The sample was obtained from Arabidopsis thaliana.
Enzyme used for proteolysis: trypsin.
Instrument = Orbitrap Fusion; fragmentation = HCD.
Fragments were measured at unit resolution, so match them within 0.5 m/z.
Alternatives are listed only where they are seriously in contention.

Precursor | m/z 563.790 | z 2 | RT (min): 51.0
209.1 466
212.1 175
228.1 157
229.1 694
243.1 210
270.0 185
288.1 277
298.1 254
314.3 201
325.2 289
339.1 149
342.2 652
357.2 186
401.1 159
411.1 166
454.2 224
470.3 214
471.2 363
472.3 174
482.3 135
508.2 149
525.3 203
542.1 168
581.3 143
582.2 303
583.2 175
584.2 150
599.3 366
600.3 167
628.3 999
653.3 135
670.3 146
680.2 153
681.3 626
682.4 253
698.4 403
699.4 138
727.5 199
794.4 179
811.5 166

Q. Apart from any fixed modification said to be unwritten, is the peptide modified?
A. None to report.

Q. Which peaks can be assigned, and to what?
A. b2 229.1, b3 342.2, b4 471.2, b5 542.1, b6 599.3, b7 698.4, b8 811.5, y3-H2O 298.1, b2-NH3 212.1, b3-NH3 325.2, b4-NH3 454.2, b5-NH3 525.3, b6-H2O 581.3, b6-NH3 582.2, b7-NH3 681.3, b8-NH3 794.4, a3 314.3, a7 670.3, b6 iso1 600.3, b7-NH3 iso1 682.4, b7 iso1 699.4

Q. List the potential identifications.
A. NNLEAGVIEPA
ID confidence: 99%

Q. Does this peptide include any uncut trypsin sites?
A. None present.